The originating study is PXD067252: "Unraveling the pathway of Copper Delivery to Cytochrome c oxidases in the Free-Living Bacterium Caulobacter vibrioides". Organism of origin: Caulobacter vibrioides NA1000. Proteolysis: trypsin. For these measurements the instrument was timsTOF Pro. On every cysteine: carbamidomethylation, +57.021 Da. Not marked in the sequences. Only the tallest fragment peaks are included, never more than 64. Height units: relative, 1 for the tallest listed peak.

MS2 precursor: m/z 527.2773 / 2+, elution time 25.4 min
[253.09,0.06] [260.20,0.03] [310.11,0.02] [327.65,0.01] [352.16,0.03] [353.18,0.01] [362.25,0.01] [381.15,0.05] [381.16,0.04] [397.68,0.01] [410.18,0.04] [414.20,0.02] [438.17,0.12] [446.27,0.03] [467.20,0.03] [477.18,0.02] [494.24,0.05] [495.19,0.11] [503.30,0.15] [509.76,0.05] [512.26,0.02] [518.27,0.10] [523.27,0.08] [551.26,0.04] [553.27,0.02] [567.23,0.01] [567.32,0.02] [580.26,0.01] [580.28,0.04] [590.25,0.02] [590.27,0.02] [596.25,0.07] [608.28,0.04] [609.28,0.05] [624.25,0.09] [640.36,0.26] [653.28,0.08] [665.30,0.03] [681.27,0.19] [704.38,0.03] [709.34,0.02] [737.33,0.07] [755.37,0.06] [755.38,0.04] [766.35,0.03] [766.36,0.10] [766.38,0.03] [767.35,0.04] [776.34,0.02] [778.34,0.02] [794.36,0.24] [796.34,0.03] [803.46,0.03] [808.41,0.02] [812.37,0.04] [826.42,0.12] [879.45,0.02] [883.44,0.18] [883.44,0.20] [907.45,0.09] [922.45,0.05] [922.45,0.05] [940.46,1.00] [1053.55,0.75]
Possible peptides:
* LGGADHGWLK, 99%
Modifications: none; Error: -0.3 ppm; From protein: Pirin-like protein CC_1473 (CC_1473, P58113); Protein positions: 10-19; Organism: Caulobacter vibrioides; Order not shown by the fragments: none
Fragment matches: 260.20 -> y2 | 446.27 -> y3 | 503.30 -> y4 | 640.36 -> y5 | 755.38 -> y6 | 826.42 -> y7 | 883.44 -> y8 | 940.46 -> y9 | 414.20 -> b5 | 551.26 -> b6 | 608.28 -> b7 | 794.36 -> b8 | 397.68 -> b8(2+) | 907.45 -> b9 | 808.41 -> y7-H2O | 922.45 -> y9-H2O | 590.27 -> b7-H2O | 776.34 -> b8-H2O | 523.27 -> a6 | 580.28 -> a7 | 766.36 -> a8 | 879.45 -> a9 | 518.27 -> p-H2O(2+) | 1053.55 -> p | 253.09 -> int DH | 381.15 -> int GADH | 381.16 -> int HGW